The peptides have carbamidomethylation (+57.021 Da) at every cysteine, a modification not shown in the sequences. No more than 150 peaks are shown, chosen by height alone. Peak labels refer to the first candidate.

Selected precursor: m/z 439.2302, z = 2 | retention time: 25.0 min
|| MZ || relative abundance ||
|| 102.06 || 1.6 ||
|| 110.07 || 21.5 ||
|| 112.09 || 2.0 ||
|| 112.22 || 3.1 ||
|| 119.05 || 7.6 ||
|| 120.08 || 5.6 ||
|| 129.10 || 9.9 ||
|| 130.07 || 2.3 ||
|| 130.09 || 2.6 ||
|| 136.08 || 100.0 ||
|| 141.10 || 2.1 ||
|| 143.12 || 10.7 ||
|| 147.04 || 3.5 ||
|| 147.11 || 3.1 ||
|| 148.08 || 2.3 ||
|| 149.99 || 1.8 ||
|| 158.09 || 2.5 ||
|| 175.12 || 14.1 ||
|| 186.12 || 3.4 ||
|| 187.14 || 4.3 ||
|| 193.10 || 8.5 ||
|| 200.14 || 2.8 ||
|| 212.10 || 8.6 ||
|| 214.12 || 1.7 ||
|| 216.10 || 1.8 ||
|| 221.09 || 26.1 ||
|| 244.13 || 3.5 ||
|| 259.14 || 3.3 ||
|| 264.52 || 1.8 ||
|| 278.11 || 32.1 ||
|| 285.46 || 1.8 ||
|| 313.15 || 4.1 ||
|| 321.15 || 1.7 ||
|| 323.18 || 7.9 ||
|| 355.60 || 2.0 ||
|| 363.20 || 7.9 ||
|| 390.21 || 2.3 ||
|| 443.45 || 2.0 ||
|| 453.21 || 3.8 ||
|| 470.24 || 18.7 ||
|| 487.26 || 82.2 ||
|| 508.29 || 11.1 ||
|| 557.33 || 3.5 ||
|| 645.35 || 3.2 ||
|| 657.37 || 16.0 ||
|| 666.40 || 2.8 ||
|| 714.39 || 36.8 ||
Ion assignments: 175.12 is y1 +R, 390.21 is y3 +NT, 487.26 is y4 +P, 244.13 is y4(2+), 657.37 is y6 +GI, 714.39 is y7 +G, 221.09 is b2 +YG, 278.11 is b3 +G, 158.09 is y1-17, 259.14 is y2-17, 470.24 is b5-18, 193.10 is a2, 212.10 is int(PN), 216.10 is int(NT), 313.15 is int(PNT), 112.09 is imm R-17, 136.08 is imm Y
Candidates, best first:
#1 YGGIPNTR, almost certain, 99%
PTMs: none
Monoisotopic mass: 876.4454 Da
Explained intensity: 72%
Cleavages seen: 6 of 7
Observed mass: 876.446 Da
Stretches of unproven order: N6-T7

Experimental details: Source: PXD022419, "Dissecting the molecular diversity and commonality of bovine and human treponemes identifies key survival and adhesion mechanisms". Sample conditions: organism: Treponema pedis; material: cell pellet. For digestion, trypsin was used. The measurements were made on Q Exactive.